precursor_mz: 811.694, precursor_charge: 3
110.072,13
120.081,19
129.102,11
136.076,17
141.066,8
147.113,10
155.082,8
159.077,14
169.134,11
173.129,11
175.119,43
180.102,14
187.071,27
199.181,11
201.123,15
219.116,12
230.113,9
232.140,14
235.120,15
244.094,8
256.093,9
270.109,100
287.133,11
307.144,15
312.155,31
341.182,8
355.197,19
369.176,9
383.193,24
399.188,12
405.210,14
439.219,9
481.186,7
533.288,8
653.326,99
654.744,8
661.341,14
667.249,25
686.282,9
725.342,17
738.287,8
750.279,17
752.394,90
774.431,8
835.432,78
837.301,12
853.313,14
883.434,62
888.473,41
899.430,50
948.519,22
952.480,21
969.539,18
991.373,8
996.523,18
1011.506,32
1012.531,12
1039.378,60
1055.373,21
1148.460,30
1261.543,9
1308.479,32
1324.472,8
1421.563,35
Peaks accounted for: imm H at 110.072, imm F at 120.081, a2 at 159.077, y1 at 175.119, b2 at 187.071, b3 at 244.094, int. PGD at 270.109, y2-NH3 at 287.133, int. PGDL at 383.193, y3 at 405.210, int. PHMD at 481.186, y5 at 653.326, b13++ at 654.744, int. PHMDGE at 667.249, b7 at 738.287, y6 at 752.394, y7-CH4SO at 835.432, b8 at 853.313, y7 at 899.430, y8-CH4SO at 948.519, b10 at 1039.378, b13 at 1308.479, b14 at 1421.563
Ranking:
* GEGEPHMDGEPGDLIM[+15.9949]VFTTER (confident)
Elemental formula: C102H157N27O38S2; Share of listed intensity explained: 55%; Backbone bonds with an ion: 12 of 21; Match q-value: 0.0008; Measured neutral mass: 2432.060 Da; Order taken from the database: G1-E2, E4-M7, G9-E10, P11-D13, F18-T19, T20-E21

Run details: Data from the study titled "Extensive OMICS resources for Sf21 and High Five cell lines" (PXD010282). Species in the dataset: Spodoptera frugiperda and Trichoplusia ni. Experimental condition: strain: Sf21; material: cells; extract: tryptic peptides, high pH reversed-phase prefractionated; method: MaxQuant Andromeda peak list, HCD FTMS. Cleaved with trypsin. The software merged each recognised isotope cluster into one peak at charge 1.